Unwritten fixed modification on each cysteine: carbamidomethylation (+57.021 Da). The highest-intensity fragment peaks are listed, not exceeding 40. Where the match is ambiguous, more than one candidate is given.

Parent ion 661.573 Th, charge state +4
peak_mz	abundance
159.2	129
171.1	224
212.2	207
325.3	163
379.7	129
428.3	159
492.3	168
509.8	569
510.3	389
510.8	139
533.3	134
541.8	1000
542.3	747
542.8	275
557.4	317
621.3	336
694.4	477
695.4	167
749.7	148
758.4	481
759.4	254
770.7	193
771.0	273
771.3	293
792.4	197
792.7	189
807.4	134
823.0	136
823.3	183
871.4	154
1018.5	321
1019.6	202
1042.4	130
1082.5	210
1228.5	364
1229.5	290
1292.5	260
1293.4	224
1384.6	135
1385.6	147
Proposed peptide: LGVSVM[+15.9949]RPEGQEFDPNLHEAVM[+15.9949]R
Confidence in the match: secure
PTMs: oxidation on M6 and oxidation on M22; Molecular formula: C112H179N33O37S2; Calculated monoisotopic mass: 2642.2581 Da; Matched intensity: 30%; Cleavages seen: 7 of 22; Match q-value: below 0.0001; Protein match: Protein GrpE (grpE, Q114R5); Protein positions: 169-191; Taxon: Trichodesmium erythraeum; Measured neutral mass: 2642.263 Da; Order not fixed by the main ion series: L1-G2, V3-G10, Q11-D14, P15-N16, A20-R23
Peak identities:
b2: 171.1
y6^2: 379.7
a5: 428.3
y4: 492.3
y9^2: 541.8
y5: 621.3
y6: 758.4
y20^3 or y13-H2O^2: 792.4
y7: 871.4
b10: 1042.4
y9: 1082.5

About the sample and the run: Species sampled: Trichodesmium erythraeum IMS101. The peptides result from digestion with trypsin. Data were collected on Orbitrap Fusion. Low-resolution MS/MS; allow 0.5 m/z on fragment masses.